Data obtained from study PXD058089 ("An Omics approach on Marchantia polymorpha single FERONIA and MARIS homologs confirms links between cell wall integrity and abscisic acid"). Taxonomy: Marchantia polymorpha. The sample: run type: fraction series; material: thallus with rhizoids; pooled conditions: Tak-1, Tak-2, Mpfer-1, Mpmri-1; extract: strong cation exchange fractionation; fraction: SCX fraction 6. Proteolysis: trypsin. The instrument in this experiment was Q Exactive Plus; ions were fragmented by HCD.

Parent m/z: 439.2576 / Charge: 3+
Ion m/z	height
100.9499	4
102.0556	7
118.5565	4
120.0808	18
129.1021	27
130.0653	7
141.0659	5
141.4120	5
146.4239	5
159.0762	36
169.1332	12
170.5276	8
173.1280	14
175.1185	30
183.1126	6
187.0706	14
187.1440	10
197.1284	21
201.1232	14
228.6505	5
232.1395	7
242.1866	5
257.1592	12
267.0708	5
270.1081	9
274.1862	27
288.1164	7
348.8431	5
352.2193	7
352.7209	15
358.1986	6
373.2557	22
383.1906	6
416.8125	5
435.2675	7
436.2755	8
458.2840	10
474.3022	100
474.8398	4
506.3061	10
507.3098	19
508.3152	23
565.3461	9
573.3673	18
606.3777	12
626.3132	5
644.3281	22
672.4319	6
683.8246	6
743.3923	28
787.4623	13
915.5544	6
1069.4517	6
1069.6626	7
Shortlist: {"DATLKDVVTVVR": "99%"}
Mods: none | Matched intensity: 61% | Bond coverage: 10 of 11 | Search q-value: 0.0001 | From protein: Ubiquinol oxidase (AXG93_2550s1220, A0A176VLI5) | Residues: 317-328 | Taxon: Marchantia polymorpha | Precursor neutral mass: 1314.751 Da
Identified fragments:
159.0762,a2
173.1280,internal-VT-CO
175.1185,y1
183.1126,internal-VT-H2O
187.0706,b2
201.1232,internal-VT
228.6505,y4-H2O²⁺
242.1866,internal-LK
257.1592,y2-NH3
270.1081,b3-H2O
274.1862,y2
288.1164,b3
373.2557,y3
383.1906,b4-H2O
458.2840,y8²⁺
474.3022,y4
506.3061,y9-NH3²⁺
565.3461,y10²⁺
573.3673,y5
626.3132,b6-H2O
644.3281,b6
672.4319,y6
743.3923,b7
787.4623,y7
915.5544,y8